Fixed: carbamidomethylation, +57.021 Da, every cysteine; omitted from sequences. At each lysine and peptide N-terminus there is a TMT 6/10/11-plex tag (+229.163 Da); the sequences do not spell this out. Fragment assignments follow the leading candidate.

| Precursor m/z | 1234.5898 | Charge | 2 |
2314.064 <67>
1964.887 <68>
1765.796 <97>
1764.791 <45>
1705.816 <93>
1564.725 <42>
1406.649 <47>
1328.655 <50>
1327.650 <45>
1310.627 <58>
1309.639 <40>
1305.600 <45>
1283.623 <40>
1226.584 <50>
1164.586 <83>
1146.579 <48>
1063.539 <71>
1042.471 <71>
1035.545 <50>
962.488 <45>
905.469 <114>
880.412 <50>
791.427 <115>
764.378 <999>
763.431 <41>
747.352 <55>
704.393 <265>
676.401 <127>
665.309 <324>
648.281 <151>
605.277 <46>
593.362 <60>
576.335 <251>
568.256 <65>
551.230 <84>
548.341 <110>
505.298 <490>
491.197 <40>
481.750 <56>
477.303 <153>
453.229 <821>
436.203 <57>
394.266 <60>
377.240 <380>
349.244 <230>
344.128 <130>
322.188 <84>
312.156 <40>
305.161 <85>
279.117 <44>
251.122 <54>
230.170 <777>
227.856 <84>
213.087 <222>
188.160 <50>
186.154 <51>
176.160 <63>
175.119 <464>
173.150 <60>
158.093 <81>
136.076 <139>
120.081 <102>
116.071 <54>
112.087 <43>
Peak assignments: immonium R-NH3 at 112.087; immonium F at 120.081; immonium Y at 136.076; y1-NH3 at 158.093; y1 at 175.119; internal PD at 213.087; tag ion at 230.170; internal MF-CO at 251.122; internal MF at 279.117; y2-NH3 at 305.161; internal DVP at 312.156; y2 at 322.188; internal PDM at 344.128; a1 at 349.244; b1 at 377.240; y3-NH3 at 436.203; y3 at 453.229; a2 at 477.303; internal PDMF at 491.197; b2 at 505.298; a3 at 548.341; y4-NH3 at 551.230; y4 at 568.256; b3 at 576.335; y5-NH3 at 648.281; y5 at 665.309; a4 at 676.401; b4 at 704.393; y6-NH3 at 747.352; a5 at 763.431; y6 at 764.378; b5 at 791.427; b6 at 905.469; b7 at 962.488; a8 at 1035.545; y8 at 1042.471; b8 at 1063.539; b9-H2O at 1146.579; b9 at 1164.586; b10-H2O at 1309.639; b10-NH3 at 1310.627; b10 at 1327.650; b10 13C at 1328.655; y15 at 1764.791
Suggested sequence: FQAQSNGTTYVYDVPDMFR
Match probability: 99%
Precursor mass error: -1.2 ppm; Bond coverage: 17 of 18; Organism: Drosophila melanogaster; Residues whose order the peaks leave open: Y12-D13

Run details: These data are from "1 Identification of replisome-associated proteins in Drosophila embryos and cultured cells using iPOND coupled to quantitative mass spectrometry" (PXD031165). Derived from Drosophila melanogaster. Recorded for this sample: extract: iPOND streptavidin pull-down of EdU-labelled nascent chromatin; multiplexed conditions: EdU pulse and thymidine chase replicates. The protease here was trypsin. Frag. method: HCD.